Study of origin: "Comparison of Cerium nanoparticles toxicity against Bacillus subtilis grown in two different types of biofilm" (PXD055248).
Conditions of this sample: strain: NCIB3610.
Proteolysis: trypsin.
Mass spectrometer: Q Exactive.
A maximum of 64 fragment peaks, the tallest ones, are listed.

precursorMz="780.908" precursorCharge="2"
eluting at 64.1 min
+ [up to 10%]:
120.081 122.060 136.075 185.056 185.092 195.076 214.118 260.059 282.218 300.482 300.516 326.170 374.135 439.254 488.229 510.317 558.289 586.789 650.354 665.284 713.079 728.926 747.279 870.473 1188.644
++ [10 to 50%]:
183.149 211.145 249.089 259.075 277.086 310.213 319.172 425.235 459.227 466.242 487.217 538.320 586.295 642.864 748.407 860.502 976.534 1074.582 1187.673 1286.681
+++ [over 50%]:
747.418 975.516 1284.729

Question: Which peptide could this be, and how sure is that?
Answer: M(ox)EPLVDLPALFSGR
Conf.: confident, 99%
Runners-up: none found

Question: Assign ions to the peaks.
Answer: y3 at 319.172; y4 at 466.242; y6 at 650.354; y7 at 747.418; y8 at 860.502; y9 at 975.516; y10 at 1074.582; y11 at 1187.673; y12 at 1284.729; y12^2+ at 642.864; b2 at 277.086; b3 at 374.135; b4 at 487.217; b5 at 586.295; b2-H2O at 259.075; a2 at 249.089; a4 at 459.227; internal-PL-CO at 183.149; internal-PL at 211.145; internal-PLV at 310.213; internal-DLP at 326.170; internal-PLVD at 425.235; internal-EPLV at 439.254; internal-PLVDL at 538.320; F immonium at 120.081

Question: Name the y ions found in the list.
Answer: y3, y4, y6, y7, y8, y9, y10, y11 and y12.

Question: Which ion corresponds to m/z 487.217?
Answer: The ion at m/z 487.217 is b4, corresponding to the first 4 residues (MEPL), charge 1+.

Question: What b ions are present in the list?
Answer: b2, b3, b4 and b5.

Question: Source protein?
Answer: Cytochrome c biogenesis protein ResC (resC, P35162), residues 238 to 251.